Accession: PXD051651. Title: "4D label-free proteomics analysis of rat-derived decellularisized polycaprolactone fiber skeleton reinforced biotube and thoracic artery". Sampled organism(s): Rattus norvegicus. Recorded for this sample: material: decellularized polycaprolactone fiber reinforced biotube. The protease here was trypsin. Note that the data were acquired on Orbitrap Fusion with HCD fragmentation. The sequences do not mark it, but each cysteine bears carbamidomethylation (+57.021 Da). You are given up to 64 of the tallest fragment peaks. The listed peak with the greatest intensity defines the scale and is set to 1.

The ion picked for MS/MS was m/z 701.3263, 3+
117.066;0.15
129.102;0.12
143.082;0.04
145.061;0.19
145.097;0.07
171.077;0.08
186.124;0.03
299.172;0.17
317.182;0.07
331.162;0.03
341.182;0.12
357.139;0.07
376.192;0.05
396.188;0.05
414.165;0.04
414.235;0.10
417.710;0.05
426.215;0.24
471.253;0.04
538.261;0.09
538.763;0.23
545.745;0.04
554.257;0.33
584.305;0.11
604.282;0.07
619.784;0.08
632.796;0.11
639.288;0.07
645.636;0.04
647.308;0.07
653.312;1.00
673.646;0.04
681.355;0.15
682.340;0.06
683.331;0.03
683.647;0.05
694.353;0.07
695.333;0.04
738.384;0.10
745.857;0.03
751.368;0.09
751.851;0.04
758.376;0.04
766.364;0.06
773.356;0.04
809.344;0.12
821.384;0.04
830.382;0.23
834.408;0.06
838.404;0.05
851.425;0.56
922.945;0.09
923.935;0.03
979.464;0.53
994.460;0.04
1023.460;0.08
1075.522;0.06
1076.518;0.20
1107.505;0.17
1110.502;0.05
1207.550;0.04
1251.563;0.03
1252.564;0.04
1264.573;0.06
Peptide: GSP(+15.99)GKP(+15.99)GPQGPSGDP(+15.99)GPP(+15.99)GPP(+15.99)GK
How sure: tentative
Explained peaks: a2 (117.066), y1-H2O (129.102), P(+15.99)G-CO internal (143.082), b2 (145.061), P(+15.99)G internal (171.077), y2-H2O (186.124), y3-H2O (299.172), y3 (317.182), y7^2 (341.182), PSGD internal (357.139), P(+15.99)GPQ internal (396.188), y4 (414.235), y9-NH3^2 (417.710), y9^2 (426.215), y5 (471.253), b6-H2O (538.261), y6 (584.305), y13^2 (604.282), y14^2 (632.796), y21^3 (653.312), y7 (681.355), p-H2O^3 (695.333), y8 (738.384), b9-NH3 (821.384), y18^2 (830.382), y9-NH3 (834.408), b9 (838.404), y9 (851.425), y20^2 (922.945), y21^2 (979.464), y11 (1023.460), y12 (1110.502), y13 (1207.550), b14 (1251.563), b14 13C (1252.564), y14 (1264.573)